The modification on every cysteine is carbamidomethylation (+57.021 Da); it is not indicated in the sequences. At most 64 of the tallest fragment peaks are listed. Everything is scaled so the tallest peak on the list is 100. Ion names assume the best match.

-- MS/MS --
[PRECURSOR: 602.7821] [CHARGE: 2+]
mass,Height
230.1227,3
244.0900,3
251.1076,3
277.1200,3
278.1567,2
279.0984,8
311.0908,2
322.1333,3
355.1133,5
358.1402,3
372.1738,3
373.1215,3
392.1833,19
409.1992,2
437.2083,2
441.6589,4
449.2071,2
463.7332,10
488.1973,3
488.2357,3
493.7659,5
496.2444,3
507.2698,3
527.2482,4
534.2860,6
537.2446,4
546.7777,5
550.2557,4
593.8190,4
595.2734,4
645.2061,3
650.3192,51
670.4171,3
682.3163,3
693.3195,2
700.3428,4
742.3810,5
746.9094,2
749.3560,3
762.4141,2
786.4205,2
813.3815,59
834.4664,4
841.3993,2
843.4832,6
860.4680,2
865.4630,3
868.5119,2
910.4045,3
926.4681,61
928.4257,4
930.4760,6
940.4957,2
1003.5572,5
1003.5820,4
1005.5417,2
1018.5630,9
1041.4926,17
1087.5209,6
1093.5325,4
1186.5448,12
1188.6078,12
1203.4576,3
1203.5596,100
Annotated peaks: 278.1567: y2 +MK; 650.3192: y5 +GK(+72.02)D; 813.3815: y6 +Y; 926.4681: y7 +L; 463.7332: y7 2+; 1041.4926: y8 +D; 279.0984: b2 +YD; 392.1833: b3 +L; 251.1076: a2; 449.2071: int DLYG
Top hit: YDLYGK(+72.02)DMK
Confidence in the match: fair
Other possibilities: YDLYGKDMK(+72.02) [speculative]
Observed mass: 1203.550 Da

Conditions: The origin of the sample is Mus musculus. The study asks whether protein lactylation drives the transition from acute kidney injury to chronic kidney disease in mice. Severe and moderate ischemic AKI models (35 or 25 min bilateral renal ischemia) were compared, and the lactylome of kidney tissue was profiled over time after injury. Experimental condition: material: kidney. The digestion used trypsin. The spectra were recorded on timsTOF Pro. Multiply charged fragments may be listed at their singly charged m/z, since the data were charge-deconvoluted.